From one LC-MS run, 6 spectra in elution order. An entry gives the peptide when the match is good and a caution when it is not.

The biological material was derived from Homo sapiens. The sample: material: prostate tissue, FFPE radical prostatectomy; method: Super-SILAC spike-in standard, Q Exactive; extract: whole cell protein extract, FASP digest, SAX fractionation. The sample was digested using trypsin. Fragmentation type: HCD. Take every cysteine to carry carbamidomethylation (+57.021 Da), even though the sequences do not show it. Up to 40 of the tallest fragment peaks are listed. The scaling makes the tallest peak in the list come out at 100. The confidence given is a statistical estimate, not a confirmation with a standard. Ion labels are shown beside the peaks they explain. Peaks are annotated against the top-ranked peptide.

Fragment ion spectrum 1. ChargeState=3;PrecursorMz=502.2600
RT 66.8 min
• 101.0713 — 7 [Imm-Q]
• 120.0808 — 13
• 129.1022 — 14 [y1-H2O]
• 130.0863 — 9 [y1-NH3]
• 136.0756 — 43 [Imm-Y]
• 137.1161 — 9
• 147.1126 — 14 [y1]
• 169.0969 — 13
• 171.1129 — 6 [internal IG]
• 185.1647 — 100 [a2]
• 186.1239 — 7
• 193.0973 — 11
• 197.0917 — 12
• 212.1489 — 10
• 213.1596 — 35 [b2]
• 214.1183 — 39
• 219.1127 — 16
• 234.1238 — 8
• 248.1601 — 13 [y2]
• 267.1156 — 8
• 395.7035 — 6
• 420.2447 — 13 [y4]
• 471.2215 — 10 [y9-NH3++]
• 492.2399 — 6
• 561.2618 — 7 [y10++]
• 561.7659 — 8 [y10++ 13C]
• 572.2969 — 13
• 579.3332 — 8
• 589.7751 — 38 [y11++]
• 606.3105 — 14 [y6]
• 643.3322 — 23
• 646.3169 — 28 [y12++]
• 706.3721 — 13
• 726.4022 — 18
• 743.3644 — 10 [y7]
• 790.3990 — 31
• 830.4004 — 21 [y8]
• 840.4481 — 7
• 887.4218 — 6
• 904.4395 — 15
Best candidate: IVIGYQSHADTATK selected as M+1, 90%
Modifications: none | Calculated monoisotopic mass: 1502.7729 Da | From protein: Eukaryotic translation initiation factor 4E (EIF4E, P06730) | Location: 193-206 | Order not shown by the fragments: I1-V2, Y5-Q6, A9-D10, T11-A12

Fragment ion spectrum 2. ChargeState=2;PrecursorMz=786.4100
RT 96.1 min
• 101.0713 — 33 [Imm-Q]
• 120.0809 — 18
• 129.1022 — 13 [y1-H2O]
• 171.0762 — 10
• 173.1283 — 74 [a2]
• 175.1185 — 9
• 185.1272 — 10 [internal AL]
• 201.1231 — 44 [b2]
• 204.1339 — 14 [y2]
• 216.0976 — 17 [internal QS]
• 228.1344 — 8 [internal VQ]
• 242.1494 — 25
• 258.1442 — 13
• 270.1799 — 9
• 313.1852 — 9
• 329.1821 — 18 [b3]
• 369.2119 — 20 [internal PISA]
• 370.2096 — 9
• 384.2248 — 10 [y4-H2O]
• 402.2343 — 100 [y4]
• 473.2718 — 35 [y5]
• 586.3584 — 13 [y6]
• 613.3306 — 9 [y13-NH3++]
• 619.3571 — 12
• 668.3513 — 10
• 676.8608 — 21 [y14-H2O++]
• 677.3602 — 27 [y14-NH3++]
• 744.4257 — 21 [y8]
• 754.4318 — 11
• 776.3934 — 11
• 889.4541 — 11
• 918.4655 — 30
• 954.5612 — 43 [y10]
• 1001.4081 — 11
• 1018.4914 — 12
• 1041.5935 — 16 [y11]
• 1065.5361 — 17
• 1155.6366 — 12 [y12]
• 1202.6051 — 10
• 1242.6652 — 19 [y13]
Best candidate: TVQSNSPISALAPTGK selected as M+1, 85% / TVQ[+0.9840]SNSPISALAPTGK, 5%
The extra dalton could be deamidation or an isotope peak.
Modifications: none | Calculated monoisotopic mass: 1569.8362 Da | From protein: Vesicle-associated membrane protein-associated protein B/C (VAPB, O95292) | Location: 201-216 | Order not shown by the fragments: T1-V2, P7-I8, S9-A10, P13-T14, G15-K16

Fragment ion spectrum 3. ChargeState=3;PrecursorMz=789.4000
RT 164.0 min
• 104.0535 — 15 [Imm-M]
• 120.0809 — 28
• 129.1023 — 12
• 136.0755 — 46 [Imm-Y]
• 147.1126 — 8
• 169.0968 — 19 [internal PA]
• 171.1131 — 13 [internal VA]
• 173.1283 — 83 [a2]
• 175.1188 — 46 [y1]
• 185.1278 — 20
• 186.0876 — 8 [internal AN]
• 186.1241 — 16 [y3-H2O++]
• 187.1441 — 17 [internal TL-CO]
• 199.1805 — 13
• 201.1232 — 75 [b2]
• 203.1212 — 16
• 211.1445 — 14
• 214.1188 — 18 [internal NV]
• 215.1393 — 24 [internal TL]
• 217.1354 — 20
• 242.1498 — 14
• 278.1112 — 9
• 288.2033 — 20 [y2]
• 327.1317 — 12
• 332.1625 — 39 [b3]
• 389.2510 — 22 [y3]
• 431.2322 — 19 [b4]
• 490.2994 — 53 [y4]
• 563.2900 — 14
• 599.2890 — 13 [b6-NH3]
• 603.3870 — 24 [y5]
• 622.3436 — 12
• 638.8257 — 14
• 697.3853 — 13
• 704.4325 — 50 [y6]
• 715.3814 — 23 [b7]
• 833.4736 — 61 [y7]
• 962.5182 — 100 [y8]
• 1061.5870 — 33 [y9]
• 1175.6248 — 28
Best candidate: TVMVANVGPASYN[+0.9840]VEETLTTLR, 40% / TVMVAN[+0.9840]VGPASYNVEETLTTLR, 40% / TVMVANVGPASYNVEETLTTLR selected as M+1, 15%
From protein: Kinesin-like protein KIF3B (KIF3B, O15066) | Location: 311-332

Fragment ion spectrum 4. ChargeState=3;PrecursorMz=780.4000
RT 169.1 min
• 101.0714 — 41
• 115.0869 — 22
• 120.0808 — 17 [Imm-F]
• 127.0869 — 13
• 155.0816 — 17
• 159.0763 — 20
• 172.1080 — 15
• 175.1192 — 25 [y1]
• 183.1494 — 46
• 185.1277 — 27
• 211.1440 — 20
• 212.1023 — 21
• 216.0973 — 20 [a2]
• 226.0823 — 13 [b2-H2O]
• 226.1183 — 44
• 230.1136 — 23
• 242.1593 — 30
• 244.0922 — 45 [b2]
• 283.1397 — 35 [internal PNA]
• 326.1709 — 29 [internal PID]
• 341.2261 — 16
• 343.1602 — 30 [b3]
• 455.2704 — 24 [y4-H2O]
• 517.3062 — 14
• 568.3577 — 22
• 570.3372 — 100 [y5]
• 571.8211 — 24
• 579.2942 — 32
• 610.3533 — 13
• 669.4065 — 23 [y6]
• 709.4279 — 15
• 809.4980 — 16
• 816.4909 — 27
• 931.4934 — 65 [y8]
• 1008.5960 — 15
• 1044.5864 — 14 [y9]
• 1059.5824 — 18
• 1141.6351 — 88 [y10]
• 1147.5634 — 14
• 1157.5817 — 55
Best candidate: NEVTDSGIVGPQ[+0.9840]PIDFVPNALR, 80% / NEVTDSGIVGPQPIDFVPNALR selected as M+1, 10%
The extra dalton could be deamidation or an isotope peak.
From protein: Glycosyltransferase 8 domain-containing protein 1 (GLT8D1, Q68CQ7) | Location: 35-56

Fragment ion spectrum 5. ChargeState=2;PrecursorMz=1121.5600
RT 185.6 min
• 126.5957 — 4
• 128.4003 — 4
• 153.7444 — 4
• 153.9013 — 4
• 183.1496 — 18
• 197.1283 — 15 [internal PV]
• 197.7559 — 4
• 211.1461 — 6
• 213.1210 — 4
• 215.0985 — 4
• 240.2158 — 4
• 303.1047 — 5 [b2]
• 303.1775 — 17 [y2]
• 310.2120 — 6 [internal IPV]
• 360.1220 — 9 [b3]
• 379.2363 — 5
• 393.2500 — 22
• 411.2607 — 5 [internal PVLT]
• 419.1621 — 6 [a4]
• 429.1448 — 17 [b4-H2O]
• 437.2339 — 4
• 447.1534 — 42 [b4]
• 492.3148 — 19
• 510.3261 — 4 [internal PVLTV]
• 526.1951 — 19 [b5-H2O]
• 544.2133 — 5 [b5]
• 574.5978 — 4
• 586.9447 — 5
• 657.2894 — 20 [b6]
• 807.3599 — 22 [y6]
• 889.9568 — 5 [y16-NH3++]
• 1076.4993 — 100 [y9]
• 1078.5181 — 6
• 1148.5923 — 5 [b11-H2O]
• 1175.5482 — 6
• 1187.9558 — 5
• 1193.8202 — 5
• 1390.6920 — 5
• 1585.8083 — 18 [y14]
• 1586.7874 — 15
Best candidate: [+42.0106]-MEGSPIPVLTVPTAPYEDQR, 90%
Modifications: acetylation on the N-terminus | Calculated monoisotopic mass: 2241.0987 Da | From protein: Phosphoglucomutase-like protein 5 (PGM5, Q15124) | Location: 1-20 | Order not shown by the fragments: M1-E2, P7-V11, P12-A14, P15-D18, Q19-R20

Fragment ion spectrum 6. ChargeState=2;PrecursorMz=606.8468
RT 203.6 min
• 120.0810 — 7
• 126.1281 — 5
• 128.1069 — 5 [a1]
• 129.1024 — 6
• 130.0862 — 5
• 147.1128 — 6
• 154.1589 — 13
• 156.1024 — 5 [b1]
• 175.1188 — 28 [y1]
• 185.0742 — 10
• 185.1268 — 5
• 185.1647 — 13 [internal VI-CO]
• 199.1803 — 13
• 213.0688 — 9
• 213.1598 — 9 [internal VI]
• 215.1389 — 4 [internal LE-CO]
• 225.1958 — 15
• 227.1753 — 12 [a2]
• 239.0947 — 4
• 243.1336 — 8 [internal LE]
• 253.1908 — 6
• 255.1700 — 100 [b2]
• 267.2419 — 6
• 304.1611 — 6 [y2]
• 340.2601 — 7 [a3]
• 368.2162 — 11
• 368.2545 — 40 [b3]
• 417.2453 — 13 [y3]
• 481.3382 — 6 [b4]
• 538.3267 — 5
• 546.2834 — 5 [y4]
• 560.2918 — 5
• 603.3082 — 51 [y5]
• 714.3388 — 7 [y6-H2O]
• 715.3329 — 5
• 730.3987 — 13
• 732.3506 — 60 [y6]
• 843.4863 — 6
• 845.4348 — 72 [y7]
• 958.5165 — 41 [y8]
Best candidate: [+42.0106]-LVILEGELER, 99%
Modifications: acetylation on the N-terminus | Calculated monoisotopic mass: 1211.6762 Da | Order not shown by the fragments: none